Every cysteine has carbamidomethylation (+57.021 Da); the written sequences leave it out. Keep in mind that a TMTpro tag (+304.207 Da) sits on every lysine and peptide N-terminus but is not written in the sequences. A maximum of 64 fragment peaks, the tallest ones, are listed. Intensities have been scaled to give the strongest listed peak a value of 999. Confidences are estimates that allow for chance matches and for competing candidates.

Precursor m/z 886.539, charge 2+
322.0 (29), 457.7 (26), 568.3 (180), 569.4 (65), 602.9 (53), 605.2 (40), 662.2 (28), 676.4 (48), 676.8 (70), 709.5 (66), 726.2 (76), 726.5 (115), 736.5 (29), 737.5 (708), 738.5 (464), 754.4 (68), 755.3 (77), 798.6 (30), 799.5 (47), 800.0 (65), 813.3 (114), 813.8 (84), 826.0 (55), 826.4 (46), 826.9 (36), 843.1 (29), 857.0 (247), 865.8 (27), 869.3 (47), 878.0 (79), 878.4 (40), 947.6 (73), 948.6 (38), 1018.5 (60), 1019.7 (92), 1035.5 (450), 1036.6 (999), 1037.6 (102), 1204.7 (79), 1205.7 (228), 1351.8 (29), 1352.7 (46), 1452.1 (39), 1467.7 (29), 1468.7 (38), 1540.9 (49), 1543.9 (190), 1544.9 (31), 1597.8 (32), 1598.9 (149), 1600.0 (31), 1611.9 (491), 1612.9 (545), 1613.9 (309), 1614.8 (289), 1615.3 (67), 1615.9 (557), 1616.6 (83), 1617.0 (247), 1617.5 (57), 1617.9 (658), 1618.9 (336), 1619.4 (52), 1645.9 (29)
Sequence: KPLAGEFVFR, almost certain
Modifications: only the fixed ones | Calculated monoisotopic mass: 1771.0642 Da | Bonds covered: 7 of 9 | Residues whose order the peaks leave open: P2-L3, G5-E6
Matched peaks:
322.0 y2
568.3 y4
754.4 y6
1035.5 y9
737.5 b1
947.6 b3
1204.7 b6
1351.8 b7
1597.8 b9
736.5 y6-H2O
709.5 a1
569.4 y4 iso1
948.6 b3 iso1

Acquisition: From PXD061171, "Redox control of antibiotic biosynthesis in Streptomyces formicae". Biological source: Streptomyces formicae. Sample conditions: material: whole-cell biomass; medium: SFM agar; time: 5 days growth. Cleaved with trypsin. How were the spectra acquired? On Orbitrap Eclipse, using CID. Fragment m/z values are accurate only to about 0.5.